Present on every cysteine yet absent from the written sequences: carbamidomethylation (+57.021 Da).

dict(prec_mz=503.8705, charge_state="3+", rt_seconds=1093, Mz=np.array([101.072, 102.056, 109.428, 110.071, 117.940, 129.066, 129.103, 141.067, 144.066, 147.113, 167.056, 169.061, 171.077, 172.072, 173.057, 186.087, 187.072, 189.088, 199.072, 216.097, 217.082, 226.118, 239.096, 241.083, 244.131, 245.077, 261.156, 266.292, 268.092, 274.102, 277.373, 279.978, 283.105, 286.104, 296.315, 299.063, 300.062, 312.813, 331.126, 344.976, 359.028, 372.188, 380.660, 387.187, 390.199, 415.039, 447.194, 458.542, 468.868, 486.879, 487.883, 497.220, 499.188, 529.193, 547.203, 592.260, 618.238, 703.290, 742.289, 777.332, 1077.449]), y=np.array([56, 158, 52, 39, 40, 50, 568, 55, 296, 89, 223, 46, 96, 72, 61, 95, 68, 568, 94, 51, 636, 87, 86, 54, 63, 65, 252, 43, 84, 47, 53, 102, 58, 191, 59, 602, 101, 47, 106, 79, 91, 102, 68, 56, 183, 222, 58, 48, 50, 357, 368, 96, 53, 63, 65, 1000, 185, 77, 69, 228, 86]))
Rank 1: DTSENADGQSDENK - near certain, 99%
Elemental formula: C56H88N18O31
Monoisotopic mass: 1508.5863 Da
Precursor mass error: +2.2 ppm
Share of listed intensity explained: 57%
Backbone bonds with an ion: 9 of 13
Protein: Matrin-3 (MATR3, P43243)
Position in protein: 757-770
Species: Homo sapiens
Labelled peaks: 592.26 = y5+, 217.08 = b2+, 129.10 = y1-H2O+, 189.09 = a2+, 261.16 = y2+, 777.33 = y7+, 286.10 = b3-H2O+, 618.24 = b6+, 390.20 = y3+, 102.06 = imm. E, 331.13 = int SEN, 372.19 = y3-H2O+, 186.09 = int NA, 199.07 = b2-H2O+, 147.11 = y1+, 1077.45 = y10+, 703.29 = y6-NH3+, 187.07 = int AD, 380.66 = y7-NH3++, 245.08 = int DE, 547.20 = b5+, 244.13 = y2-NH3+, 529.19 = b5-H2O+, 173.06 = int DG, 101.07 = imm. Q, 216.10 = int QS

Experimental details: The sample is from Homo sapiens. Sample details: material: colorectal tissue, microdissected cells (FFPE); clinical group: normal mucosa. The proteins underwent trypsin digestion. Fragmentation technique: HCD.